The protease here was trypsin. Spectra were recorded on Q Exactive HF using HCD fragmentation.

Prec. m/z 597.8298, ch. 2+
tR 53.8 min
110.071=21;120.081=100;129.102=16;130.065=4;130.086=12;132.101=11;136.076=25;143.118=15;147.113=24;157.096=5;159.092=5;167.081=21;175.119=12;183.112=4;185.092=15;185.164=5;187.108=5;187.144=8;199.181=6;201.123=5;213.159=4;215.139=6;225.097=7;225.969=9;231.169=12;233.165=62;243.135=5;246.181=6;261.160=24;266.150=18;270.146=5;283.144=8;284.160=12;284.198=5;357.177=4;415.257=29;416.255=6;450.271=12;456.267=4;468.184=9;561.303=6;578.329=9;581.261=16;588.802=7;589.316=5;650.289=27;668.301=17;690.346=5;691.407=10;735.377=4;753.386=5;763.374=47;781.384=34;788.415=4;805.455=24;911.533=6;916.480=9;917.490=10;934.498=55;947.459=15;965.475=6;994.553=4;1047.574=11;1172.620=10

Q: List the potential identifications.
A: FLENLQGFVK
Confidence: firm

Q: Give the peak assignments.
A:
y1: 147.113
y2: 246.181
y4: 450.271
y5: 578.329
y6: 691.407
y7: 805.455
y8: 934.498
y9: 1047.574
b2: 261.160
y1-H2O: 129.102
y1-NH3: 130.086
y5-NH3: 561.303
y8-H2O: 916.480
a2: 233.165
prec-NH3++: 589.316
internal LE-CO: 215.139
internal LE: 243.135
internal LEN: 357.177
Imm-F: 120.081
y8-H2O isotope: 917.490

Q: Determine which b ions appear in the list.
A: b2.

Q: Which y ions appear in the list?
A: y1, y2, y4, y5, y6, y7, y8 and y9.

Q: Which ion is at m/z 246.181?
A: Ion: y2. m/z: 246.181. Corresponds to the last 2 residues (VK), charge 1+.

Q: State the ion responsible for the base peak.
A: Identity of m/z 120.081: Imm-F - the immonium ion of phenylalanine.